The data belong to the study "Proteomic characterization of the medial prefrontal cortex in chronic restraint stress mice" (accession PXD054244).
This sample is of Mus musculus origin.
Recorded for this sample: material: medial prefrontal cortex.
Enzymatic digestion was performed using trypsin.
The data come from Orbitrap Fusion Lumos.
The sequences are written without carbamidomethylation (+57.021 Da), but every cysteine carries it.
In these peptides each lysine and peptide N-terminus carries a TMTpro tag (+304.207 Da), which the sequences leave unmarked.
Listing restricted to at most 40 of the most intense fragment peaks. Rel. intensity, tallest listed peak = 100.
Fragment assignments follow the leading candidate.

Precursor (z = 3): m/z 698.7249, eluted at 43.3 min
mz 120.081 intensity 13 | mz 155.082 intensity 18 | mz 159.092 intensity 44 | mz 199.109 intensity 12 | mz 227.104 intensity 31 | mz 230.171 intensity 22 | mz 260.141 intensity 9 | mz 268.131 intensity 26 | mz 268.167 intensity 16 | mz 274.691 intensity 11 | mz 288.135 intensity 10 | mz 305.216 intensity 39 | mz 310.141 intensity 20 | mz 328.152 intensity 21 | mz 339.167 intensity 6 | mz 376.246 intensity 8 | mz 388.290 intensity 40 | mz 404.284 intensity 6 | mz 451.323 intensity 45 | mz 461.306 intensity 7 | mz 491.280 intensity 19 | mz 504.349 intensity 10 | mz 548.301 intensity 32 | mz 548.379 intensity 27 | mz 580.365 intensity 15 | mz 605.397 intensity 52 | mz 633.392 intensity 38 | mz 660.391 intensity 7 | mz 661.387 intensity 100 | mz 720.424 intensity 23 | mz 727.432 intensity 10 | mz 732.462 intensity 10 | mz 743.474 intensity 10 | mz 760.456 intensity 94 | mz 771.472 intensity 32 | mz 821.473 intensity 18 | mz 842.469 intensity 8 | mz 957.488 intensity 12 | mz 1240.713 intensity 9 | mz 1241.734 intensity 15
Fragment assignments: 451.323 = y1 +K | 548.379 = y2 +P | 274.691 = y2^2 | 605.397 = y3 +G | 720.424 = y4 +D | 821.473 = y5 +T | 491.280 = b2 +AD | 548.301 = b3 +G | 661.387 = b4 +I | 760.456 = b5 +V | 633.392 = a4 | 732.462 = a5 | 155.082 = internal GP | 199.109 = internal PE-28 | 227.104 = internal PE | 260.141 = internal TW-28 | 288.135 = internal TW | 310.141 = internal PET-18 | 328.152 = internal PET | 159.092 = imm. W | 305.216 = intact tag
What it could be:
#1 ADGIVPETWTDGPK: 90%
PTMs: only the fixed ones
Molecular formula: C82[13C]14H150N18[15N]4O29
Precursor mass error: +11.4 ppm
Intensity explained: 71%
From protein: Large ribosomal subunit protein uL24m (Mrpl24, Q9CQ06)
Protein positions: 162-175
Species: Mus musculus
Observed mass: 2093.153 Da
Order not shown by the fragments: A1-D2, P6-W9